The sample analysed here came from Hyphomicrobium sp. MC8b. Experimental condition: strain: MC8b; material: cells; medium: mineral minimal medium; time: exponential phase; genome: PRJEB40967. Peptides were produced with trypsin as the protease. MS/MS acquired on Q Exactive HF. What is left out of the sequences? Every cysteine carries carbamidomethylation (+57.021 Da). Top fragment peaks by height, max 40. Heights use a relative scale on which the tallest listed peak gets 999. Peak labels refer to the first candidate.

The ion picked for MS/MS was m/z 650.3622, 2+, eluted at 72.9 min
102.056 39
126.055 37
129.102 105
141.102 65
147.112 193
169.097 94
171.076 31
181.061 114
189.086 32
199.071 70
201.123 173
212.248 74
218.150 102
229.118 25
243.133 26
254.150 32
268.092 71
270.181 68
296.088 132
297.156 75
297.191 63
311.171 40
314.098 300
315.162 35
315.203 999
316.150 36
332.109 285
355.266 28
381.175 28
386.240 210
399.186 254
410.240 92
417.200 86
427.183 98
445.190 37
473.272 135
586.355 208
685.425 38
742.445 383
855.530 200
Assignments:
| m/z | ion |
|---|---|
| 147.112 | y1 |
| 218.150 | y2 |
| 315.203 | y3 |
| 386.240 | y4 |
| 473.272 | y5 |
| 586.355 | y6 |
| 685.425 | y7 |
| 742.445 | y8 |
| 855.530 | y9 |
| 332.109 | b3 |
| 445.190 | b4 |
| 129.102 | y1-H2O |
| 201.123 | y2-NH3 |
| 297.191 | y3-H2O |
| 199.071 | b2-H2O |
| 314.098 | b3-H2O |
| 427.183 | b4-H2O |
| 102.056 | a1 |
| 189.086 | a2 |
| 417.200 | a4 |
| 141.102 | internal-AP-CO |
| 169.097 | internal-AP |
| 229.118 | internal-DI |
| 270.181 | internal-LGV |
| 316.150 | internal-SDI |
Possible identities:
1) ESDILGVLSAPAK, 0.99
PTMs: none; Formula: C57H98N14O20; Cleavages seen: 10 of 12; Protein match: Co-chaperonin GroES (groES, A0A1I7MY54); Location: 87-99; Residues whose order the peaks leave open: E1-D3